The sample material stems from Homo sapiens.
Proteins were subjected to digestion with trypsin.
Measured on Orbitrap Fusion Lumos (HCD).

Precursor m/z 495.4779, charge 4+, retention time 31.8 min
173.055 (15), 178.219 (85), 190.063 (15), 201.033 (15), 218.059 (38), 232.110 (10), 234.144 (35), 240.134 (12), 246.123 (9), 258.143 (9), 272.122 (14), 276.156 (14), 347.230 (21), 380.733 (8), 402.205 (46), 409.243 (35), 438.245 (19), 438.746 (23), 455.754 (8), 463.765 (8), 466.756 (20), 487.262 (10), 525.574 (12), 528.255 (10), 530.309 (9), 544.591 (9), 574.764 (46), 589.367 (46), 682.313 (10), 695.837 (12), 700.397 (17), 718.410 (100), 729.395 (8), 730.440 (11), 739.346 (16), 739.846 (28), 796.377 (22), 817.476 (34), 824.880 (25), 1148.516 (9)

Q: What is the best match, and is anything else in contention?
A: GC[+57.0215]LGNSK[+114.0429]TEDQRNEEK [99%]

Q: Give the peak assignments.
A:
y2 276.156
y6^2 402.205
y9 1148.516
y9^2 574.764
y10^2 695.837
y11^2 739.346
y12^2 796.377
y13^2 824.880
b2 218.059
b13^3 525.574
y2-H2O 258.143
a2 190.063
int QRNE 528.255
y11^2 iso1 739.846